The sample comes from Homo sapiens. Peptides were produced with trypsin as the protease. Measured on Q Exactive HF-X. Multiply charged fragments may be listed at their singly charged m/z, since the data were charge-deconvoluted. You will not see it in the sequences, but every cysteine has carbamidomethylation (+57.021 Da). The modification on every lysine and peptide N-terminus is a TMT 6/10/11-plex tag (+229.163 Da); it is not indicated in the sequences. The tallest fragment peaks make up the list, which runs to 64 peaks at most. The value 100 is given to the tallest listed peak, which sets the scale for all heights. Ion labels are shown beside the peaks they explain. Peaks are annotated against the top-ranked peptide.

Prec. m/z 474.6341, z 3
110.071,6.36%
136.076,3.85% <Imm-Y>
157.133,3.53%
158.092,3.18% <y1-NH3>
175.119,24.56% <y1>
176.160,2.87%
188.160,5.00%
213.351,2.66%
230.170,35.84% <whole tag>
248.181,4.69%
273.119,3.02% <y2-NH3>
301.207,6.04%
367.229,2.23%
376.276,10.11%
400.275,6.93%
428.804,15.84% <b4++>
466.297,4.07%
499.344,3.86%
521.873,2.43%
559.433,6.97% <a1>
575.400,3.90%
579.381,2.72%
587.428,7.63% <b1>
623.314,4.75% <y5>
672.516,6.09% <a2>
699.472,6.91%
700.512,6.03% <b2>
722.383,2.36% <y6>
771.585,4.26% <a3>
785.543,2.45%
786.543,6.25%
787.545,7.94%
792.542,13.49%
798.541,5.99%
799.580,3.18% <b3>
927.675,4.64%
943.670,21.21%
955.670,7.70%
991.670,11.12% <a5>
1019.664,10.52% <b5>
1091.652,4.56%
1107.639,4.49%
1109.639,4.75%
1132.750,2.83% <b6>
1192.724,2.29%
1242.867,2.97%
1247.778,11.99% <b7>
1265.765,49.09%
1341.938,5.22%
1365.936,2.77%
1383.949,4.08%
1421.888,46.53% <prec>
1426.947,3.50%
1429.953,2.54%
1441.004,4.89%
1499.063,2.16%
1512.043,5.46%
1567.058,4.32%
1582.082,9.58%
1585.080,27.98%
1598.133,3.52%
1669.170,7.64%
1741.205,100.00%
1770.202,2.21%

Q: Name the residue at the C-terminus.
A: R, arginine.

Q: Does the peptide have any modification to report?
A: None.

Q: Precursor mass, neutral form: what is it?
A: By the relation M = (m/z − 1.00728) × 3, M is 1420.880 Da.

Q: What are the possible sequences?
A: KLVGYLDR, very strong, 99%

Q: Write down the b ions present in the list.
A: b1, b2, b3, b4, b5, b6 and b7.

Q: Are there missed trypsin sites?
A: Yes, 1: after K1.

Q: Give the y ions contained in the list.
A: y1, y5 and y6.

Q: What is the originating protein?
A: Prosaposin (PSAP, P07602), residues 414 to 421.